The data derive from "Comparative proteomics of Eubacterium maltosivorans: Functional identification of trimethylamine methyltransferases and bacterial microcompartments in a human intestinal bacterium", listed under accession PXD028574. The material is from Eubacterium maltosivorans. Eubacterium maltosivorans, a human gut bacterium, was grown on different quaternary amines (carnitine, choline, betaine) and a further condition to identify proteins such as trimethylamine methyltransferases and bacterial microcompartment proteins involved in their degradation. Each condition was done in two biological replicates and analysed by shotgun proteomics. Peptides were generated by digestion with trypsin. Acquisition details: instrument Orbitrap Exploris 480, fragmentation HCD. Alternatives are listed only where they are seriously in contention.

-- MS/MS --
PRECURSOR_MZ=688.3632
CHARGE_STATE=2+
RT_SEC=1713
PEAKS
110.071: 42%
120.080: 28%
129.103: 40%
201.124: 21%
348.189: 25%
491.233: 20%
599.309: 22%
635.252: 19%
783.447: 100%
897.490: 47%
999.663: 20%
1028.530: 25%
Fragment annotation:
ion	m/z
y(7)	783.447
y(8) +N	897.490
y(9) +M	1028.530
b(2) +SI	201.124
b(3) +F	348.189
imm(F)	120.080
Assignment: SIFMNPNIVNAR
Match confidence: probable, 90%
Close rivals: none
PTMs: none; Monoisotopic mass: 1374.7078 Da; Explained intensity: 60%; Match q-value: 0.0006; Protein: Phosphoenolpyruvate carboxykinase (CPZ25_016515, A0A4V1GMD0); Location: 445-456; Neutral mass: 1374.712 Da